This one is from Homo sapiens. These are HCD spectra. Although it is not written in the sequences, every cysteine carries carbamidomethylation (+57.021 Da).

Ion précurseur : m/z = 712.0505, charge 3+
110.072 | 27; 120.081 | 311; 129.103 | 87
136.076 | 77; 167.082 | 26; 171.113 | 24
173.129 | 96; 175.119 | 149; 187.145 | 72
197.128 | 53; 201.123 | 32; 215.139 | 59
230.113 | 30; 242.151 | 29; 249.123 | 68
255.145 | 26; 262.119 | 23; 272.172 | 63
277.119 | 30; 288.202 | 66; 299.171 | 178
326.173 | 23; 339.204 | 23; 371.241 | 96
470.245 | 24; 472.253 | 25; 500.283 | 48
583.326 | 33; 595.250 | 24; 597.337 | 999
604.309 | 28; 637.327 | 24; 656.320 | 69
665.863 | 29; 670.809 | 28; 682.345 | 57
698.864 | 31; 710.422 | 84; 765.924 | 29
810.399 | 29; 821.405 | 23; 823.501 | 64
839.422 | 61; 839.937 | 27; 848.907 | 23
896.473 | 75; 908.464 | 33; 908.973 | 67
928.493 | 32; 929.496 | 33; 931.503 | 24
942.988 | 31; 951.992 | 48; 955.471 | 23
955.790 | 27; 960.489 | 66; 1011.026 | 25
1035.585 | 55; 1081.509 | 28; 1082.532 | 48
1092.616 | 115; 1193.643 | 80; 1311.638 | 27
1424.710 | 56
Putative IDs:
#1 LTQNFLSHTGPDLIPEVPR (confidence 0.99)
Chemical formula: C96H152N26O29 | Matched intensity: 72% | Protein match: G protein-coupled receptor kinase 6 (GRK6, P43250) | Species: Homo sapiens | Order not fixed by the main ion series: N4-F5, L6-S7, P11-D12
Ion assignments: 110.072 H immonium; 120.081 F immonium; 173.129 int(LS-CO); 175.119 y1; 187.145 a2; 197.128 b2-H2O; 201.123 int(LS); 215.139 b2; 230.113 int(TQ); 255.145 y2-NH3; 262.119 int(NF); 272.172 y2; 299.171 y5++; 326.173 b3-NH3; 371.241 y3; 500.283 y4; 597.337 y5; 604.309 b5; 656.320 b12++; 665.863 y12++; 710.422 y6; 765.924 y14++; 823.501 y7; 896.473 y16++; 951.992 y17-NH3++; 1011.026 y18++; 1035.585 y9; 1082.532 b10-NH3; 1092.616 y10; 1193.643 y11; 1311.638 b12; 1424.710 b13